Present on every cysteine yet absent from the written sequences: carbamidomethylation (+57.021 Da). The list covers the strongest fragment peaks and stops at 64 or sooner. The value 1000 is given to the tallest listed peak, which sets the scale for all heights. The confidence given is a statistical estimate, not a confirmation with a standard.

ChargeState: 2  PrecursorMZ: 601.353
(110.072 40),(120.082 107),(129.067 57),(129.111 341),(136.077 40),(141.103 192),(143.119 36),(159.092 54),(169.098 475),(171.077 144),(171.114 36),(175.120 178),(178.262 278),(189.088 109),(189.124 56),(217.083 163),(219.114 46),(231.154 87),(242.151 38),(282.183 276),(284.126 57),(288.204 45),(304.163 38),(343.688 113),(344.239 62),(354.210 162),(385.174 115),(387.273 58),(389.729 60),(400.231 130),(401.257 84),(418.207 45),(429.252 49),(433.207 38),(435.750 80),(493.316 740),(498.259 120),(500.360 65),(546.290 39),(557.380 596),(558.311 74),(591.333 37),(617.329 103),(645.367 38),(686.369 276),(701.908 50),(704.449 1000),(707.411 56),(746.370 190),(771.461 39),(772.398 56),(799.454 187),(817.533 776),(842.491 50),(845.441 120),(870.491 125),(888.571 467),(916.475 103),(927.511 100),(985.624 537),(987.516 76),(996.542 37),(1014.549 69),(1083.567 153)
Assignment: TDPALFGLVLR (prob. 0.99)
From protein: histidine kinase (RHE_CH00630, Q2KCJ0) | Protein positions: 128-138 | Taxon: Rhizobium etli | Observed mass: 1200.691 Da | Stretches of unproven order: T1-D2
Annotated peaks: Imm-F at 120.082 | PA-CO internal at 141.103 | GL-CO internal at 143.119 | PA internal at 169.098 | GL internal at 171.114 | y1 at 175.120 | a2 at 189.088 | b2 at 217.083 | PAL internal at 282.183 | DPA internal at 284.126 | y2 at 288.204 | b4 at 385.174 | y3 at 387.273 | PALF internal at 429.252 | y9++ at 493.316 | b5 at 498.259 | y4 at 500.360 | y5 at 557.380 | y6 at 704.449 | y7 at 817.533 | y8 at 888.571 | y9 at 985.624

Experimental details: The specimen is from Rhizobium etli CFN 42. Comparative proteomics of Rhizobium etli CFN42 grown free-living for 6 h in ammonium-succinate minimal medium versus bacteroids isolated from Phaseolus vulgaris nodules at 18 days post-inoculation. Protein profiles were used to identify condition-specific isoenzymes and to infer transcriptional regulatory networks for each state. Digestion of the proteins employed trypsin. Instrument = LTQ; fragmentation = HCD.